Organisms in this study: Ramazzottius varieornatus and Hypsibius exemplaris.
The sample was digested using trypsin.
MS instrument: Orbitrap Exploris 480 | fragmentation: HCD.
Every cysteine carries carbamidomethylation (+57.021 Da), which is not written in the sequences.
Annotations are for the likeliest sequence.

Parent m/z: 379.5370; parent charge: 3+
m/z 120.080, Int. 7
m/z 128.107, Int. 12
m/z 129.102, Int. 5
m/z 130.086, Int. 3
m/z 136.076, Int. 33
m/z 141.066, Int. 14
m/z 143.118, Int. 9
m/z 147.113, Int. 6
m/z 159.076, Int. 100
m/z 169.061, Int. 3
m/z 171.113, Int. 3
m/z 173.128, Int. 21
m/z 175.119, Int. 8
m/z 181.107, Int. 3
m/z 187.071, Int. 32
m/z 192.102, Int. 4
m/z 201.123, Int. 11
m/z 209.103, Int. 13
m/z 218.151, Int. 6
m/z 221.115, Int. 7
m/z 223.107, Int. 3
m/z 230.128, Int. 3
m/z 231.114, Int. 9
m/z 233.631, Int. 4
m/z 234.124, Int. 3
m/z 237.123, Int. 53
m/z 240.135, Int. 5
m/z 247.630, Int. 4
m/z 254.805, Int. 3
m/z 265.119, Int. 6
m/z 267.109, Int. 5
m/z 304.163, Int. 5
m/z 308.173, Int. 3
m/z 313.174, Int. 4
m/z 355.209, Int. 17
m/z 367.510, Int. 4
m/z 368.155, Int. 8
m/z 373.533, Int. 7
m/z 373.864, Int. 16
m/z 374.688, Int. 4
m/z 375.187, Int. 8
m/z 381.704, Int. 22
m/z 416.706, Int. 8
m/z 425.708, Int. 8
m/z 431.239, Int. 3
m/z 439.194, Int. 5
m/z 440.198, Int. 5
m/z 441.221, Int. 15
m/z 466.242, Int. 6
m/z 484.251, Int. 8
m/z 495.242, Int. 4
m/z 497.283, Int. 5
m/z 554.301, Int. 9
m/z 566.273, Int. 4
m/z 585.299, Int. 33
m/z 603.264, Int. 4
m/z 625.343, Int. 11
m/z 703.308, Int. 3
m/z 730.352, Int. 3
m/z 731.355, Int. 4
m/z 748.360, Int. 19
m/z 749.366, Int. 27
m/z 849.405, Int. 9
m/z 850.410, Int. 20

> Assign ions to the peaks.
y1 175.119
y2 304.163
y3 441.221
y3²⁺ 221.115
y4 554.301
y5 625.343
y5²⁺ 313.174
y6²⁺ 381.704
y6³⁺ 254.805
y7²⁺ 431.239
b4-H2O²⁺ 247.630
b5-NH3 566.273
p-H2O³⁺ 373.533
p-NH3³⁺ 373.864
immonium F 120.080

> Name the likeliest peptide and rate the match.
QFVHALHER
Probability: 99%
Looks chimeric with: DAVTYTEHAK [z=3] - y1 147.113, b2 187.071, y2 218.151, y3 355.209, y4 484.251, y5 585.299, y6 748.360, y7 849.405